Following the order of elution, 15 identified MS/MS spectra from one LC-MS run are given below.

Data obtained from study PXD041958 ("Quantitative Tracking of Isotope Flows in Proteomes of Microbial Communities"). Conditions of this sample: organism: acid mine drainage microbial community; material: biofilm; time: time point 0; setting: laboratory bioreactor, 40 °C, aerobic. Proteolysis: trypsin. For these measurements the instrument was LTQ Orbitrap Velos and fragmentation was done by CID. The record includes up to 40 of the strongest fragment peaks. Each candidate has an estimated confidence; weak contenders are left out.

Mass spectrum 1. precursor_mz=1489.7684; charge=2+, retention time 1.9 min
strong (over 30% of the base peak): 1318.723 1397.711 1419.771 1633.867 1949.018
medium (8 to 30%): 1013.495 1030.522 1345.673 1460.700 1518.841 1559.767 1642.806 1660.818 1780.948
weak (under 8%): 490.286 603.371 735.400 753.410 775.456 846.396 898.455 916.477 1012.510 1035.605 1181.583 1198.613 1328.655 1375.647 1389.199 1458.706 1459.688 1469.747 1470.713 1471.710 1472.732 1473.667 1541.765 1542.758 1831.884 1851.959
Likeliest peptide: IAPEGVSVYNPAFDVTPGEFITAIITEK - 99%
Molecular formula: C138H212N30O43
Annotation:
  490.286 y4
  603.371 y5
  775.456 y7
  1035.605 y9
  1318.723 y12
  1419.771 y13
  1518.841 y14
  1633.867 y15
  1780.948 y16
  1851.959 y17
  1949.018 y18
  1397.711 y26++
  753.410 b8
  916.477 b9
  1030.522 b10
  1198.613 b12
  1345.673 b13
  1460.700 b14
  1559.767 b15
  1660.818 b16
  1389.199 y26-NH3++
  735.400 b8-H2O
  1012.510 b10-H2O
  1013.495 b10-NH3
  1181.583 b12-NH3
  1328.655 b13-NH3
  1541.765 b15-H2O
  1542.758 b15-NH3
  1642.806 b16-H2O

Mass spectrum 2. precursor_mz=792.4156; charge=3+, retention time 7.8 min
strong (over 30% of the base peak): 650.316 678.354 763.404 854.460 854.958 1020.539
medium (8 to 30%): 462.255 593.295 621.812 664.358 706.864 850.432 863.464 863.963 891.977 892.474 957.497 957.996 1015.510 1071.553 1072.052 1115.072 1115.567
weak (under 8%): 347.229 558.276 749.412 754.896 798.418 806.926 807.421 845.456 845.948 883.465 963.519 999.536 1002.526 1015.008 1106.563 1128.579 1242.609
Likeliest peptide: SLDEIKEALENIGLSLGMDLSK - 99%
Molecular formula: C102H175N25O37S
Annotation:
  347.229 y3
  462.255 y4
  593.295 y5
  650.316 y6
  763.404 y7
  850.432 y8
  963.519 y9
  1020.539 y10
  558.276 b5
  999.536 b9
  1128.579 b10
  1242.609 b11
  621.812 b11++
  678.354 b12++
  706.864 b13++
  806.926 b15++
  863.464 b16++
  891.977 b17++
  957.497 b18++
  1015.008 b19++
  1071.553 b20++
  1115.072 b21++
  1002.526 y10-H2O
  754.896 b14-NH3++
  798.418 b15-NH3++
  854.460 b16-H2O++
  854.958 b16-NH3++
  883.465 b17-NH3++
  1106.563 b21-NH3++
  807.421 b15++ isotope
  863.963 b16++ isotope
  892.474 b17++ isotope
  957.996 b18++ isotope
  1015.510 b19++ isotope
  1072.052 b20++ isotope
  1115.567 b21++ isotope

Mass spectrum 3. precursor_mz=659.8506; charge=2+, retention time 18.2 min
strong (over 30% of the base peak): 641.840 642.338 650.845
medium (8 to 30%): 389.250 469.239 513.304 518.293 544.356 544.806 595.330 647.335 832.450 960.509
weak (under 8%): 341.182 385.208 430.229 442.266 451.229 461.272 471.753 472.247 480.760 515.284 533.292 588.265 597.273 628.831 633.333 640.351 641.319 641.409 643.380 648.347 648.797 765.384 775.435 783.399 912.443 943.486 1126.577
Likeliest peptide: ETKQGKEEITR - 99%
Molecular formula: C54H95N17O21
Annotation:
  389.250 y3
  518.293 y4
  647.335 y5
  775.435 y6
  832.450 y7
  960.509 y8
  480.760 y8++
  544.806 y9++
  595.330 y10++
  943.486 y8-NH3
  471.753 y8-H2O++
  472.247 y8-NH3++
  341.182 b3-H2O
  469.239 b4-H2O
  783.399 b7-H2O
  912.443 b8-H2O
  1126.577 b10-H2O
  650.845 precursor-H2O++

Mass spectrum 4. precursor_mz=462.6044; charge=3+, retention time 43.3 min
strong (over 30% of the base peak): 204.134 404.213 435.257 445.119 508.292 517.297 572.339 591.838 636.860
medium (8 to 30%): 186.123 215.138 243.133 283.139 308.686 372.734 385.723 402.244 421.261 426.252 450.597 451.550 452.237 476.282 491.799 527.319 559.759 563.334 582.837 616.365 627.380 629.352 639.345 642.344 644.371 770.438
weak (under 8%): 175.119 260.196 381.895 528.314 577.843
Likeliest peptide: IEKGVDKVLAEGK - 99%
Molecular formula: C61H108N16O20
Annotation:
  204.134 y2
  404.213 y4
  517.297 y5
  616.365 y6
  308.686 y6++
  372.734 y7++
  508.292 y10++
  572.339 y11++
  381.895 y11+++
  636.860 y12++
  243.133 b2
  527.319 b5
  642.344 b6
  770.438 b7
  385.723 b7++
  435.257 b8++
  491.799 b9++
  591.838 b11++
  186.123 y2-H2O
  563.334 y11-H2O++
  426.252 b8-H2O++
  582.837 b11-H2O++
  215.138 a2

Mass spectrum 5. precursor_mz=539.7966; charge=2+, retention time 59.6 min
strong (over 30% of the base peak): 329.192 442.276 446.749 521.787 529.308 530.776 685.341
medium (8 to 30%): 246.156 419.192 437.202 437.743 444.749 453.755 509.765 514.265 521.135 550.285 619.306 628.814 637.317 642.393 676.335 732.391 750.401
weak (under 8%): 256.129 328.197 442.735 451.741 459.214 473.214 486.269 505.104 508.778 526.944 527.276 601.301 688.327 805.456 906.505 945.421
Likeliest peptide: ATTYISLPGR - 99%
Molecular formula: C48H79N13O15
Annotation:
  329.192 y3
  442.276 y4
  529.308 y5
  642.393 y6
  805.456 y7
  906.505 y8
  453.755 y8++
  437.202 b4
  550.285 b5
  637.317 b6
  750.401 b7
  444.749 y8-H2O++
  256.129 b3-H2O
  419.192 b4-H2O
  619.306 b6-H2O
  732.391 b7-H2O

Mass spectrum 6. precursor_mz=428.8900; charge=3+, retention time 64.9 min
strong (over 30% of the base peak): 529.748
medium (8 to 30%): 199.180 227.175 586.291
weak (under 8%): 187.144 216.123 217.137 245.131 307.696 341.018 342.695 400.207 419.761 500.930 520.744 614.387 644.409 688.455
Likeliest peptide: ILGSDDSFFKR - 90%
Molecular formula: C58H89N15O18
Annotation:
  342.695 y5++
  400.207 y6++
  529.748 y9++
  586.291 y10++
  227.175 b2
  520.744 y9-H2O++
  199.180 a2

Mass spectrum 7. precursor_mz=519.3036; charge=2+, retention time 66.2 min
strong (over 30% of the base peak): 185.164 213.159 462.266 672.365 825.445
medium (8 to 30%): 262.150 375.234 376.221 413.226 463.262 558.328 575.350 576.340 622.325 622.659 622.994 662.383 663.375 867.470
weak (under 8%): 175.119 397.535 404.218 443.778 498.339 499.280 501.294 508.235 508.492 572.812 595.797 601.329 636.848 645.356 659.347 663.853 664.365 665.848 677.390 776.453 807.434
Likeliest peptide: LVYSLSLSR - 99%
Molecular formula: C47H80N12O14
Annotation:
  175.119 y1
  262.150 y2
  375.234 y3
  462.266 y4
  575.350 y5
  662.383 y6
  825.445 y7
  413.226 y7++
  213.159 b2
  376.221 b3
  576.340 b5
  663.375 b6
  776.453 b7
  807.434 y7-H2O
  404.218 y7-H2O++
  558.328 b5-H2O
  645.356 b6-H2O
  185.164 a2

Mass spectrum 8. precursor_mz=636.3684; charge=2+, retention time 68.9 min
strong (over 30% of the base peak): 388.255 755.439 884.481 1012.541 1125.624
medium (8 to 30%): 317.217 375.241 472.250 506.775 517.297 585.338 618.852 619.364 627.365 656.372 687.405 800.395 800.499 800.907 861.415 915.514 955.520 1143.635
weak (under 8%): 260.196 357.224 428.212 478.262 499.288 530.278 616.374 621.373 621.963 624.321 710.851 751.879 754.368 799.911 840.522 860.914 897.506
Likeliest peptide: SLRDIAVEAGLK - 99%
Molecular formula: C55H98N16O18
Annotation:
  260.196 y2
  317.217 y3
  388.255 y4
  517.297 y5
  687.405 y7
  915.514 y9
  357.224 b3
  472.250 b4
  585.338 b5
  656.372 b6
  755.439 b7
  884.481 b8
  955.520 b9
  478.262 b9++
  1012.541 b10
  506.775 b10++
  1125.624 b11
  499.288 y5-H2O
  897.506 y9-H2O
  627.365 precursor-H2O++

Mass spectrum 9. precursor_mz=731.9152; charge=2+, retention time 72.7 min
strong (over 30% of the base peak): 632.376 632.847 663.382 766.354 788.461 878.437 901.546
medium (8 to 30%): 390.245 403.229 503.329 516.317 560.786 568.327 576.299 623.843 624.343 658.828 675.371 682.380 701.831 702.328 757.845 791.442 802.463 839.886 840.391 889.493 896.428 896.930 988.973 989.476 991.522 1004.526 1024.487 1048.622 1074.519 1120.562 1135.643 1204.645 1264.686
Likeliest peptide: VVESFLGVELSKR - 99%
Molecular formula: C66H111N17O20
Annotation:
  390.245 y3
  503.329 y4
  632.376 y5
  788.461 y7
  901.546 y8
  1048.622 y9
  1135.643 y10
  568.327 y10++
  1264.686 y11
  632.847 y11++
  682.380 y12++
  675.371 b6
  623.843 y11-H2O++
  624.343 y11-H2O++ isotope

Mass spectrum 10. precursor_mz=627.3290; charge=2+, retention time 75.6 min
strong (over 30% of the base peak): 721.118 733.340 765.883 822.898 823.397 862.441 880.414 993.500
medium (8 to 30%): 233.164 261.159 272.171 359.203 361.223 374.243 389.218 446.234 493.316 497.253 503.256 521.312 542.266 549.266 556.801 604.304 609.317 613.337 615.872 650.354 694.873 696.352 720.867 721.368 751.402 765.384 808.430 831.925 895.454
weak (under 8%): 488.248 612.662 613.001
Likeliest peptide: IFLFETGSSPR - 99%
Molecular formula: C58H88N14O17
Annotation:
  272.171 y2
  359.203 y3
  446.234 y4
  503.256 y5
  604.304 y6
  733.340 y7
  880.414 y8
  993.500 y9
  497.253 y9++
  261.159 b2
  374.243 b3
  521.312 b4
  650.354 b5
  751.402 b6
  808.430 b7
  895.454 b8
  488.248 y9-H2O++
  233.164 a2
  493.316 a4

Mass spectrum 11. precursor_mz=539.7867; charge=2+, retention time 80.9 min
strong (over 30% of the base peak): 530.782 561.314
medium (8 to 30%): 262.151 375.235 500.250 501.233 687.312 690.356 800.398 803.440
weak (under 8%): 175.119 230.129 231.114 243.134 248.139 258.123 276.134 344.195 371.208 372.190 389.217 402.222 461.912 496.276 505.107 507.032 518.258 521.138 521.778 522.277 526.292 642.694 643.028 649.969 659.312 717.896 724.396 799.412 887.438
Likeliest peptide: QFLEWISR - 99%
Molecular formula: C51H75N13O13
Annotation:
  175.119 y1
  262.151 y2
  375.235 y3
  561.314 y4
  690.356 y5
  803.440 y6
  402.222 y6++
  276.134 b2
  389.217 b3
  518.258 b4
  258.123 b2-H2O
  371.208 b3-H2O
  372.190 b3-NH3
  500.250 b4-H2O
  501.233 b4-NH3
  687.312 b5-NH3
  799.412 b6-H2O
  800.398 b6-NH3
  248.139 a2
  530.782 precursor-H2O++
  243.134 internal-LE

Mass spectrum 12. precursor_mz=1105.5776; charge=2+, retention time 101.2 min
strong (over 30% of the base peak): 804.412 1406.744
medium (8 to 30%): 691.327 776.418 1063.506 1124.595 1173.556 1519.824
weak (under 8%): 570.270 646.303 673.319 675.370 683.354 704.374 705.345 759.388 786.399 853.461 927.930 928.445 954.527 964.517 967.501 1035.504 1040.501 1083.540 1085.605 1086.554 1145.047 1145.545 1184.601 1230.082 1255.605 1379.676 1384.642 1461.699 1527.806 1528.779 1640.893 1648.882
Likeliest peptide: LYEGVEIPGQGLTGLITYMR - 90%
Molecular formula: C100H160N24O30S
Annotation:
  570.270 y4
  683.354 y5
  853.461 y7
  1124.595 y10
  1406.744 y13
  1519.824 y14
  1648.882 y15
  967.501 y18++
  691.327 b6
  804.412 b7
  1086.554 b10
  1527.806 b15
  1640.893 b16
  673.319 b6-H2O
  786.399 b7-H2O
  776.418 a7

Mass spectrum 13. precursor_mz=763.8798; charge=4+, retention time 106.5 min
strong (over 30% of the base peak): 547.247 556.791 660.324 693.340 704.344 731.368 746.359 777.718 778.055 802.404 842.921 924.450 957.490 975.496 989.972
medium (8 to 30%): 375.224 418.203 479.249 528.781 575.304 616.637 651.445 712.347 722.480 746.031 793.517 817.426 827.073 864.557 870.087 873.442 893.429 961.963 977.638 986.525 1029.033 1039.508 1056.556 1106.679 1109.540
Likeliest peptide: GIVEGKYDHLPEQAFYMVGTIEEAVEK - 90%
Molecular formula: C138H210N32O44S
Annotation:
  375.224 y3
  575.304 y5
  704.344 y6
  817.426 y7
  975.496 y9
  556.791 b10++
  842.921 b15++
  924.450 b16++
  616.637 b16+++
  989.972 b17++
  660.324 b17+++
  1039.508 b18++
  693.340 b18+++
  712.347 b19+++
  746.031 b20+++
  893.429 b24+++
  957.490 y9-H2O
  479.249 y9-H2O++
  1056.556 y10-H2O
  528.781 y10-H2O++
  961.963 y17-H2O++
  1109.540 b20-H2O++
  746.359 b20+++ isotope

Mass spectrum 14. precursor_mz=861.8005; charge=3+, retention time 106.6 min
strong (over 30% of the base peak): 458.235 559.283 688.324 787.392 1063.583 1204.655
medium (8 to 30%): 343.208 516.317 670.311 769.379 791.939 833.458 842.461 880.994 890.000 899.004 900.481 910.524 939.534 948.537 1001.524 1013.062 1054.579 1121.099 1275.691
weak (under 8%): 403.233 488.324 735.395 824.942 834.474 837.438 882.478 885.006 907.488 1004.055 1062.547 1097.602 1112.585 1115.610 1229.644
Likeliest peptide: EKPITIDLPTFVDLTIVETDPAR - 90%
Molecular formula: C117H191N27O38
Annotation:
  343.208 y3
  458.235 y4
  559.283 y5
  688.324 y6
  787.392 y7
  900.481 y8
  1001.524 y9
  1229.644 y11
  837.438 y15++
  910.524 b8
  735.395 b13++
  791.939 b14++
  842.461 b15++
  899.004 b16++
  948.537 b17++
  1013.062 b18++
  1063.583 b19++
  1121.099 b20++
  670.311 y6-H2O
  769.379 y7-H2O
  833.458 b15-H2O++
  890.000 b16-H2O++
  939.534 b17-H2O++
  1004.055 b18-H2O++
  1054.579 b19-H2O++
  1112.585 b20-NH3++

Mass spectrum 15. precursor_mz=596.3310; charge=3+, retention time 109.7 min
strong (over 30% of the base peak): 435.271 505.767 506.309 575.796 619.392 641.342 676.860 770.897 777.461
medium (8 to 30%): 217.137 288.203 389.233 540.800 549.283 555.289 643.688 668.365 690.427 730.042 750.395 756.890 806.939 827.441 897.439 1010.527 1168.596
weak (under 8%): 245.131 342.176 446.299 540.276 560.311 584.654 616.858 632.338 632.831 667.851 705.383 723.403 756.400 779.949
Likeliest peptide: NNLNVLGDGLSALAFLR - 99%
Molecular formula: C79H131N23O24
Annotation:
  288.203 y2
  435.271 y3
  506.309 y4
  619.392 y5
  690.427 y6
  777.461 y7
  389.233 y7++
  560.311 y11++
  616.858 y12++
  723.403 y14++
  779.949 y15++
  342.176 b3
  555.289 b5
  668.365 b6
  897.439 b9
  1010.527 b10
  1168.596 b12